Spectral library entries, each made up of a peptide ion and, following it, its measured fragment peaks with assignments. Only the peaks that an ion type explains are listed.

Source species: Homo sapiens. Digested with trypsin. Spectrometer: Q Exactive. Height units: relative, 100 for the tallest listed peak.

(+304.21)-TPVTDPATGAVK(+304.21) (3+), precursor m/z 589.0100
230.113[12.73] <internal ATG>
252.134[24.22] <internal PAT-18>
270.144[10.66] <internal PAT>
305.210[22.24] <intact tag>
406.258[72.72] <b1>
413.202[15.40] <internal PVTD>
451.316[100.00] <y1>
475.315[7.87] <a2>
550.385[34.92] <y2>
602.378[23.96] <b3>
621.421[14.19] <y3>
678.444[23.12] <y4>
685.406[8.18] <b4-18>
779.487[13.41] <y5>
800.439[12.72] <b5-18>
818.455[64.56] <b5>
Certainty: almost certain, 99%